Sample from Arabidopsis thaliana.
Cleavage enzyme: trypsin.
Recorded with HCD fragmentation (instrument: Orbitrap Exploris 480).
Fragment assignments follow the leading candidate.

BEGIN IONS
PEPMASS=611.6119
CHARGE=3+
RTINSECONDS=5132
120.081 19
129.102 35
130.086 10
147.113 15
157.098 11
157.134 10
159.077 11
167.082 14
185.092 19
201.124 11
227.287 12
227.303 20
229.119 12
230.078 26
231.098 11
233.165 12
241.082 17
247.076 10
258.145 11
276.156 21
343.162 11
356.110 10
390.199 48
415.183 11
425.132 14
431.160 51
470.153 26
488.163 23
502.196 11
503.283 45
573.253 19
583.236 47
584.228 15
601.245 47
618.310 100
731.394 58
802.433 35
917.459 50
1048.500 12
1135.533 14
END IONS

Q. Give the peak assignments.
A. y1 +K (147.11), y2 +E (276.16), y3 +N (390.20), y4 +I (503.28), y5 +D (618.31), y6 +L (731.39), y7 +A (802.43), y8 +D (917.46), y9 +M (1048.50), y10 +S (1135.53), b4 (488.16), b5 +L (601.25), y1-H2O (129.10), y1-NH3 (130.09), y2-H2O (258.15), b2-H2O (241.08), b3-H2O (356.11), b4-H2O (470.15), b5-H2O (583.24), a2 (231.10), a5 (573.25), int PS-CO (157.10), int PS-H2O (167.08), int PS (185.09), int LD-CO (201.12), int LD (229.12), int DN (230.08), int MD (247.08), int DNL (343.16), int DALD (415.18), int PSMD (431.16), int PSMDA (502.20)

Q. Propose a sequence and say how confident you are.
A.
1. EEDNLPSMDALDINEK [confident, 99%]